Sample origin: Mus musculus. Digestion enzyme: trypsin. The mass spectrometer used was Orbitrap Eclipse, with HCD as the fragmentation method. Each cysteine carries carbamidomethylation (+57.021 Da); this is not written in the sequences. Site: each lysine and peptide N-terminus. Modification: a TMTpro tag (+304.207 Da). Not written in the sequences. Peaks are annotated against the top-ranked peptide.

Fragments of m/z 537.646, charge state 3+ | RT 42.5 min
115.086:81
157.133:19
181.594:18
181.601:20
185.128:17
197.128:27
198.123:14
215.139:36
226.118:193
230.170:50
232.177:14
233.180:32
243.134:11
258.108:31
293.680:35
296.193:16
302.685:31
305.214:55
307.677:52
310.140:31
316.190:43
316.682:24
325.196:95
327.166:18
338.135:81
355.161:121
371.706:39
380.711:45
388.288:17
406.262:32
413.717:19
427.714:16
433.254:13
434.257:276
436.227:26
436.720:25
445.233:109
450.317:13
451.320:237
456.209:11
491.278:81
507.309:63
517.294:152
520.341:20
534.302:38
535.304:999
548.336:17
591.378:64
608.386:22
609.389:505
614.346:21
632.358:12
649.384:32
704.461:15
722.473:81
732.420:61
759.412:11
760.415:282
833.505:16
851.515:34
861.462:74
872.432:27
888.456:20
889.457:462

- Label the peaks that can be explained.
  535.304 (b2) | 609.389 (y3) | 889.457 (b5) | 760.415 (b4) | 434.257 (b1) | 451.320 (y1) | 226.118 (internal PQ) | 517.294 (b2-H2O) | 355.161 (internal PQE) | 722.473 (y4) | 861.462 (a5) | 591.378 (y3-H2O) | 507.309 (a2) | 732.420 (a4) | 305.214 (tag ion) | 215.139 (internal EI-CO) | 851.515 (y5) | 406.262 (a1) | 258.108 (internal QE) | 872.432 (b5-NH3) | 614.346 (b3-H2O) | 520.341 (y2-H2O) | 157.133 (internal IA-CO) | 327.166 (internal TPQ) | 185.128 (internal IA) | 833.505 (y5-H2O) | 296.193 (y3-H2O++) | 704.461 (y4-H2O) | 198.123 (internal PQ-CO) | 632.358 (b3) | 243.134 (internal EI) | 456.209 (internal TPQE)

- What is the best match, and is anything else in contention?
  ETPQEIASK - 99%

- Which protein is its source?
  Sorbitol dehydrogenase (Sord, Q64442), residues 227 to 235.

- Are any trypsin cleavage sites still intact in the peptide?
  No, none.